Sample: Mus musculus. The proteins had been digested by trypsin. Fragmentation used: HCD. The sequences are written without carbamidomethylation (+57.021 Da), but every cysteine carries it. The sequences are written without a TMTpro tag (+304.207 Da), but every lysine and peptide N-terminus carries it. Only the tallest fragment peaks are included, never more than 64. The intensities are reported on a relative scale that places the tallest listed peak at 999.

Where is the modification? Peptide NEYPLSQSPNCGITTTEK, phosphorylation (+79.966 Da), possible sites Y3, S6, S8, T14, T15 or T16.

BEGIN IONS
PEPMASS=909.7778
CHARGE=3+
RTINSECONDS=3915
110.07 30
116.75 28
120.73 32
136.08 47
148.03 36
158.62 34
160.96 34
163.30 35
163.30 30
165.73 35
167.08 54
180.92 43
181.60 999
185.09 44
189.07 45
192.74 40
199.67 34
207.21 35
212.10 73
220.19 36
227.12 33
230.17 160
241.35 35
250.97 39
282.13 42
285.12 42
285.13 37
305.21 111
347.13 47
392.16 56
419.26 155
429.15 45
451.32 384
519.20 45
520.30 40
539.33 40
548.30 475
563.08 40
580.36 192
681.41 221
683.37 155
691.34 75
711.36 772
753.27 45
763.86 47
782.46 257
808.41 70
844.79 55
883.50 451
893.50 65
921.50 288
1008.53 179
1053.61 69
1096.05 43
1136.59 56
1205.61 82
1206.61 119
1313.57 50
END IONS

On the basis of b6 at 1008.53 and b7 at 1136.59, the site that fits is S8, not S6. Fits S8, not Y3: b3 at 711.36, b5 at 921.50 and b6 at 1008.53. The observation of y5 at 883.50 and y7 at 1053.61 is consistent with S8 and inconsistent with T14. The residue carrying it is S8: NEYPLSQS(ph)PNCGITTTEK.

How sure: 99%
Peak assignments:
136.08  immonium Y
212.10  int. PN
305.21  intact tag
419.26  b1
429.15  int. PNCG
451.32  y1
520.30  a2
548.30  b2
580.36  y2
681.41  y3
683.37  a3
711.36  b3
782.46  y4
808.41  b4
883.50  y5
893.50  a5
921.50  b5
1008.53  b6
1053.61  y7
1136.59  b7
1205.61  b8-H3PO4
1206.61  b8-H3PO4 M+1